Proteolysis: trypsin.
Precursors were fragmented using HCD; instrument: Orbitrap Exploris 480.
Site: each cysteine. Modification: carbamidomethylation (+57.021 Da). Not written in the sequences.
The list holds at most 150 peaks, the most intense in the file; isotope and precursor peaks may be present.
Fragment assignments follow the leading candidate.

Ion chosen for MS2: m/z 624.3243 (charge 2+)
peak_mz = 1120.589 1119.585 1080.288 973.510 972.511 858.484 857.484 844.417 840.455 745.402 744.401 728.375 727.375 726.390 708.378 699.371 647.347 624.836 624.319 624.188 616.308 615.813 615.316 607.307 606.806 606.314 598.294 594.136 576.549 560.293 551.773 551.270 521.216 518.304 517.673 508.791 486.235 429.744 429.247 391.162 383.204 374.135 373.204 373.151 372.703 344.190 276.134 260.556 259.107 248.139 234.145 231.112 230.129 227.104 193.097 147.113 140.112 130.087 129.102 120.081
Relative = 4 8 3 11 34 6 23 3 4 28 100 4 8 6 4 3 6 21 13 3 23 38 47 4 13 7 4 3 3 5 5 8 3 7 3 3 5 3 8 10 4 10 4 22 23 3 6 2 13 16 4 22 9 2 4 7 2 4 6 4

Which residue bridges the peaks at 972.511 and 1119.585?
The residue matching the gap of 147.074 is phenylalanine (F), residue mass 147.068.

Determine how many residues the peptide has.
Residues: 10.

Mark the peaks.
120.081	immonium F
129.102	y1-H2O
130.087	y1-NH3
147.113	y1
227.104	internal PE
234.145	y2
248.139	a2
259.107	b2-NH3
276.134	b2
344.190	y3-H2O
372.703	y6++
373.151	b3-H2O
373.204	y6++ M+1
374.135	b3-NH3
383.204	internal PER
391.162	b3
429.247	y7++
429.744	y7++ M+1
486.235	b4-H2O
518.304	y4
551.270	b9++
551.773	b9++ M+1
560.293	y9++
598.294	internal PERQS
615.316	precursor-H2O++
615.813	precursor-H2O++ M+1
624.319	precursor++
647.347	y5
726.390	y6-H2O
727.375	y6-NH3
728.375	y6-NH3 M+1
744.401	y6
745.402	y6 M+1
840.455	y7-NH3
857.484	y7
858.484	y7 M+1
972.511	y8
973.510	y8 M+1
1119.585	y9
1120.589	y9 M+1

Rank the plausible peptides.
QFDLPERQSK
Reliability: very strong, 99%

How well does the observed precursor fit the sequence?
Referenced to the computed m/z of 624.3226, the error is +2.8 ppm.

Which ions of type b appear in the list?
b2, b3 and b9.

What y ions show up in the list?
y1, y2, y4, y5, y6, y7, y8 and y9.

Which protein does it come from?
CXXC-type zinc finger protein 1 (LOC113498880, A0A7E5W2I5), residues 16 to 25.